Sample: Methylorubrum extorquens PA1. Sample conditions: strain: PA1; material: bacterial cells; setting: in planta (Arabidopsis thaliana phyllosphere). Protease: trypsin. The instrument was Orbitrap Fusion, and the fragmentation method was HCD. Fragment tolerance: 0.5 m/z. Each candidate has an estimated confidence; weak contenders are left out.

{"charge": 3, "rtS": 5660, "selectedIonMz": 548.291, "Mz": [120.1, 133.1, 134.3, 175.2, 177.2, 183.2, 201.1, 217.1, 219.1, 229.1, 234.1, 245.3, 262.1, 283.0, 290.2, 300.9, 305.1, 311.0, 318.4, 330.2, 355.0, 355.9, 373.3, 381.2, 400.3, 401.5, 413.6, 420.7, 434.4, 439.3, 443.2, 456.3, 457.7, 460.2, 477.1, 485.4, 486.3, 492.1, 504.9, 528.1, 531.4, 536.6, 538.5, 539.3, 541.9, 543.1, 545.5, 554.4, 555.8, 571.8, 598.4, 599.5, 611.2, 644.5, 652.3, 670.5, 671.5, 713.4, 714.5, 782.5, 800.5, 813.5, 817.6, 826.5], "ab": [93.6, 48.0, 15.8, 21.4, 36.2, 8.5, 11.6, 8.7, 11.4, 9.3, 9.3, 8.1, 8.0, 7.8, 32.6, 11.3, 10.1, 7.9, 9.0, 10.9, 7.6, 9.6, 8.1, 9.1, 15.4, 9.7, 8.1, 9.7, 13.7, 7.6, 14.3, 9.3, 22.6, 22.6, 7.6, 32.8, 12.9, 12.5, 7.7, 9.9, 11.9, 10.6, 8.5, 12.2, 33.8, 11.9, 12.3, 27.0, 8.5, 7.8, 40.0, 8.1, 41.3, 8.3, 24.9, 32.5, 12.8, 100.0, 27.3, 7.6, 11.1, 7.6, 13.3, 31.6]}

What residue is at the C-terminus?
That is arginine (R).

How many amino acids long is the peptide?
It has 14 residues.

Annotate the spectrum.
{"175.2": "y1 +R", "485.4": "y3 +YF", "598.4": "y4 +I", "713.4": "y5 +D", "826.5": "y6 +I", "400.3": "b4", "670.5": "b7 +GVN", "817.6": "b8 +F", "439.3": "b5-H2O", "120.1": "Imm-F", "486.3": "y3+i", "599.5": "y4+i", "671.5": "b7+i", "714.5": "y5+i"}

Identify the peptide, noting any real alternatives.
QTAVGVNFIDIYFR (very strong, 99%)

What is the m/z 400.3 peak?
Ion b4 is the peak at m/z 400.3: the first 4 residues (QTAV), charge 1+.